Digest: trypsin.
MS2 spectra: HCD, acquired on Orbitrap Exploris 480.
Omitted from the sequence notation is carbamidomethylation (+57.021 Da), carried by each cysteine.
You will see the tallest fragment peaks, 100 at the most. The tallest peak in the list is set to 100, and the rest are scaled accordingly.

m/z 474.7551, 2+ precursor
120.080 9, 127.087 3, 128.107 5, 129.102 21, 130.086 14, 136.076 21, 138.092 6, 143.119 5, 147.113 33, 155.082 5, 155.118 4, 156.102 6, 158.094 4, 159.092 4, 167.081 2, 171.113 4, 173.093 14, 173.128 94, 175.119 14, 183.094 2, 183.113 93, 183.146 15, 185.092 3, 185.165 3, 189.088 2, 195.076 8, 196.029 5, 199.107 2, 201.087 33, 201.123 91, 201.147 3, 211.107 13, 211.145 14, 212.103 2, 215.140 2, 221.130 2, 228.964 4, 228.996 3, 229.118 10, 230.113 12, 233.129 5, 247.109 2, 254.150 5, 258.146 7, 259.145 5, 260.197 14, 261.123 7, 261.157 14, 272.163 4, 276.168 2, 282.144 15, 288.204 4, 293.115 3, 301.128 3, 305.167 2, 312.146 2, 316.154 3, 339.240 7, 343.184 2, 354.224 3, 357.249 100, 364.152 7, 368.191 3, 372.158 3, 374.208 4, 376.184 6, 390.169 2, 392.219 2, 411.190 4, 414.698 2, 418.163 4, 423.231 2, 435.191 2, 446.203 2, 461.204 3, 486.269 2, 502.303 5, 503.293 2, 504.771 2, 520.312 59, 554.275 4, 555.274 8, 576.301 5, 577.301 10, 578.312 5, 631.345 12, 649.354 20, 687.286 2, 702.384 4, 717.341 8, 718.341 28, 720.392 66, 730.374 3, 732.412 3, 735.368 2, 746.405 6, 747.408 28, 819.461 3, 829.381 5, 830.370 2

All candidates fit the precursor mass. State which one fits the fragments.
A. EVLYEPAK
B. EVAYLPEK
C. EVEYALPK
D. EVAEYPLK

Pick D, EVAEYPLK. Ion types: b and y; matched: 4 for A, 6 for B, 5 for C and 8 for D.

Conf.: 99%
Fragment annotation: y1 +K = 147.113, y2 +L = 260.197, y3 +P = 357.249, y4 +Y = 520.312, y5 +E = 649.354, y6 +A = 720.392, y7 +V = 819.461, b2 +EV = 229.118, y1-H2O = 129.102, y1-NH3 = 130.086, y3-H2O = 339.240, y4-H2O = 502.303, y5-H2O = 631.345, y6-H2O = 702.384, b2-H2O = 211.107, b3-H2O = 282.144, b4-H2O = 411.190, a2 = 201.123, a3 = 272.163, VA-CO internal = 143.119, VA internal = 171.113, AE-CO internal = 173.093, AE internal = 201.087, PL internal = 211.145, YP-CO internal = 233.129, YP internal = 261.123, EY internal = 293.115, AEY internal = 364.152, YPL internal = 374.208, AEYP internal = 461.204, imm(Y) = 136.076